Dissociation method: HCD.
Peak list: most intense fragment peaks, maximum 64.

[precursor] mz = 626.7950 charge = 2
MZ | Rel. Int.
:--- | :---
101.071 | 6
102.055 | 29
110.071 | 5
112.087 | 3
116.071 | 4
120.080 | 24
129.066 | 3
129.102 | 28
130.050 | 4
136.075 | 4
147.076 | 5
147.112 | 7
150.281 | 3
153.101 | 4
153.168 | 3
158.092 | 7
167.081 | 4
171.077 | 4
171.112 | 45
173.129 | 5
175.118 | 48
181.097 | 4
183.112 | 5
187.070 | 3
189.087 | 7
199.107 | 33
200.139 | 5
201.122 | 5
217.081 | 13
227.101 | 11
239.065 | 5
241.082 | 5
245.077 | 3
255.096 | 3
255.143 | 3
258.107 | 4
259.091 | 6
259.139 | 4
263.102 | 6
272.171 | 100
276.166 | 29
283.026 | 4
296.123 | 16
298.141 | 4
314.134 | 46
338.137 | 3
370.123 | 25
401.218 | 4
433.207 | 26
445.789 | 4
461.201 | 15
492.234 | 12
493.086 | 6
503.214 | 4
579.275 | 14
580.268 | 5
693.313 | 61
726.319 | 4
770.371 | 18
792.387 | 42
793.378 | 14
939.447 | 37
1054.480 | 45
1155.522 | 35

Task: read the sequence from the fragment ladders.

The precursor ion at m/z 626.7950 carries charge 2+, so its neutral mass is 1251.575 Da.

The y-ion series, read from the C-terminus, with a start of 19.018 (water plus a proton):
y1 175.118: +156.100 = R
y2 276.166: +101.048 = T
y4 492.234: +216.068 = tentatively D + T, or E + S, order unknown
y5 579.275: +87.041 = S
y6 693.313: +114.038 = N
y7 792.387: +99.074 = V
y8 939.447: +147.060 = F
y9 1054.480: +115.033 = D
y10 1155.522: +101.042 = T
From the last y ion up to MH+: 97.06 = P

For the b series, read from the N-terminus and start from a proton (1.007):
b2 199.107: +198.100 = tentatively P + T, order unknown
b3 314.134: +115.027 = D
b4 461.201: +147.067 = F

Putting the steps together: PTDFVNS<216.068>TR. This is not a full sequence.

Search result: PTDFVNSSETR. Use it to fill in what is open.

216.068: SE, 216.075 by calculation
Whole peptide: calculated 1251.573 Da, measured 1251.575.

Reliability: 99%
Annotation:
693.31  y6
175.12  y1
314.13  b3
171.11  a2
1054.48  y9
792.39  y7
939.45  y8
1155.52  y10
199.11  b2
276.17  y2
102.06  imm(E)
433.21  a4
120.08  imm(F)
296.12  b3-H2O
461.20  b4
579.28  y5
217.08  internal TD
492.23  y4
189.09  internal TD-CO
158.09  y1-NH3
263.10  internal DF
181.10  b2-H2O
259.14  y2-NH3
112.09  imm(R-NH3)